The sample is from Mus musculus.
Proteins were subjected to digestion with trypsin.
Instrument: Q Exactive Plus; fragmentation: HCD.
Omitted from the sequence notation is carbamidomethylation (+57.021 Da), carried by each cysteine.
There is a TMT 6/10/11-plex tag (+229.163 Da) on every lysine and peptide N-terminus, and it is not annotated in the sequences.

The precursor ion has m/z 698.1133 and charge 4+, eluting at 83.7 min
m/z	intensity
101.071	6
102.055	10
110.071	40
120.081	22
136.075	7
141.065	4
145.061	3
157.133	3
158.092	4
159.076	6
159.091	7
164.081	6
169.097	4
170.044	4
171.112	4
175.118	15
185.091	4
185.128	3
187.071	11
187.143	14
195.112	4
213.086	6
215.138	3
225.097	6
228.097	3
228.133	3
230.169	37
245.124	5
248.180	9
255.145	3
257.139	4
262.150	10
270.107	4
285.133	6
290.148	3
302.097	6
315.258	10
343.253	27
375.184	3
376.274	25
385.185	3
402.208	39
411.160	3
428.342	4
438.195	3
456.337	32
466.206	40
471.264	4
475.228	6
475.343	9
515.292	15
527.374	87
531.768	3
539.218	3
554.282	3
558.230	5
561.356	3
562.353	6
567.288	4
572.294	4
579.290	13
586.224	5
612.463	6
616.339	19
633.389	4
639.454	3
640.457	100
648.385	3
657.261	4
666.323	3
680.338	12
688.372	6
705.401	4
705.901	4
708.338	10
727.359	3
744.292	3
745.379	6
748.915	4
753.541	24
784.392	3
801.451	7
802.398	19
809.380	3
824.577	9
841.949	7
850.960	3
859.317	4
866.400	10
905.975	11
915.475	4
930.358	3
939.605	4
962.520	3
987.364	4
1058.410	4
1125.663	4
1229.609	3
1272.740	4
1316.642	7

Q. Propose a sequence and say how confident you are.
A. LIALLAN(+0.98)GEFHSGEQLGETLGM(+15.99)SR
Chance of being right: 99%

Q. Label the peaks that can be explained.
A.
- y1, 175.118
- y2, 262.150
- y4, 466.206
- y5, 579.290
- y5^2, 290.148
- y6, 680.338
- y7, 809.380
- y8, 866.400
- b1, 343.253
- b2, 456.337
- b3, 527.374
- b4, 640.457
- b5, 753.541
- b6, 824.577
- b7, 939.605
- b9, 1125.663
- b10, 1272.740
- b11^2, 705.401
- b12^2, 748.915
- b14^2, 841.949
- b15^2, 905.975
- b16^2, 962.520
- y1-17, 158.092
- y2-17, 245.124
- y4-64, 402.208
- y5-64, 515.292
- y6-64, 616.339
- y7-64, 745.379
- y8-64, 802.398
- y12-64, 1229.609
- y13-64, 1316.642
- a1, 315.258
- a2, 428.342
- a4, 612.463
- int. SG, 145.061
- int. IA-28, 157.133
- int. AN(+0.98)-28, 159.076
- int. LG, 171.112
- int. IA, 185.128
- int. AN(+0.98), 187.071
- int. TL-28, 187.143
- int. TL, 215.138
- int. HS, 225.097
- int. FH-28, 257.139
- int. FH, 285.133
- int. N(+0.98)GE, 302.097
- int. HSGE, 411.160
- imm Q, 101.071
- imm E, 102.055
- imm H, 110.071
- imm F, 120.081
- cleaved tag, 230.169
- b11^2 isotope, 705.901

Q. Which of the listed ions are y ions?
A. y1, y2, y4, y5, y6, y7 and y8.

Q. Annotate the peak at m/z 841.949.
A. That peak, m/z 841.949, is b14^2: the first 14 residues (LIALLANGEFHSGE), charge 2+.